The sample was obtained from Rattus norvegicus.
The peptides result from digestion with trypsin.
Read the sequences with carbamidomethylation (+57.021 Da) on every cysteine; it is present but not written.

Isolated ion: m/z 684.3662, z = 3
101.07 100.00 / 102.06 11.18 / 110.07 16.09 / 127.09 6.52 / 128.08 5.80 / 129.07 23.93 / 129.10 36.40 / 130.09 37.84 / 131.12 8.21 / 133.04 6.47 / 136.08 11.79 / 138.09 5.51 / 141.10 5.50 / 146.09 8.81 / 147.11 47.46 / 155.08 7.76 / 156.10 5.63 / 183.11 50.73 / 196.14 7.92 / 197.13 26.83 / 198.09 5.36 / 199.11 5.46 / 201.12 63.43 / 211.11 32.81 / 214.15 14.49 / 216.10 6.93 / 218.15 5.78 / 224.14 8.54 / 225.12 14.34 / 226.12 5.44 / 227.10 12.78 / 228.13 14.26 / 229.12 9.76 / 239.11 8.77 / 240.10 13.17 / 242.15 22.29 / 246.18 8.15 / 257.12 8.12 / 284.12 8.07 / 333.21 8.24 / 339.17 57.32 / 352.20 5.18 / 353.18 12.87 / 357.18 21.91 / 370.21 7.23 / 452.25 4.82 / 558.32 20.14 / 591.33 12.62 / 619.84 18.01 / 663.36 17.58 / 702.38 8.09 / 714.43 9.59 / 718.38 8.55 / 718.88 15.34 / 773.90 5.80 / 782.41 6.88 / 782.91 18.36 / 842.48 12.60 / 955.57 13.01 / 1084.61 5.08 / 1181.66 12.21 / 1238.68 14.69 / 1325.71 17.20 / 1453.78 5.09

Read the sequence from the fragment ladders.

The 3+ precursor ion, m/z 684.3662, has neutral mass 2050.077 Da.

y series | from C-terminus | start H2O + H+ (19.018):
y1 147.11: +128.09 = K
y2 246.18: +99.07 = V
y3 333.21: +87.03 = S
y? 558.32: +225.11 = tentatively P + Q, order unknown
y? 714.43: +156.11 = R
y? 842.48: +128.05 = Q
y? 955.57: +113.09 = L/I
y? 1084.61: +129.04 = E
y? 1181.66: +97.05 = P
y? 1238.68: +57.02 = G
y? 1325.71: +87.03 = S
y? 1453.78: +128.07 = Q
How far from the last y ion to MH+? 597.30 = a gap (residues unknown)

b ladder as read from the N-terminus, with a proton (1.007) as the base:
b2 229.12: +228.11 = tentatively D + L/I, or E + V, or M + P, order unknown
b3 357.18: +128.06 = Q

Across the two ladders, b 357.18 to the complement of y 1453.78: 241.13 = tentatively L/I + Q, order unknown

These steps get as far as [228.11]Q[241.13]QSGPELQR[225.11]SVK, leaving the gaps open. L = Leu or Ile.

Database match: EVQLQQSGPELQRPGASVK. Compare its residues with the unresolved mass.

- EV: calculated 228.111, observed 228.11
- LQ: calculated 241.143, observed 241.13
- PGA: calculated 225.111, observed 225.11
Calculated mass 2050.081 Da; observed 2050.077 Da.

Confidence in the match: 99%
Matched peaks: imm(Q) 101.07, a1 102.06, internal GP-28 127.09, internal GA 129.07, y1-18 129.10, y1-17 130.09, y1 147.11, internal GP 155.08, internal QS-18 198.09, internal PE-28 199.11, a2 201.12, b2-18 211.11, internal QL-28 214.15, internal QS 216.10, internal PGA 226.12, internal PE 227.10, internal VQ 228.13, b2 229.12, internal QL 242.15, y2 246.18, internal QQ 257.12, internal GPE 284.12, y3 333.21, b3-18 339.17, b3 357.18, internal QLQ 370.21, b4-18 452.25, y6 558.32, y11^2+ 591.33, y12^2+ 619.84, y13^2+ 663.36, y7 714.43, y14-18^2+ 718.38, y14-17^2+ 718.88, y15-18^2+ 782.41, y15-17^2+ 782.91, y8 842.48, y9 955.57, y10 1084.61, y11 1181.66, y12 1238.68, y13 1325.71, y14 1453.78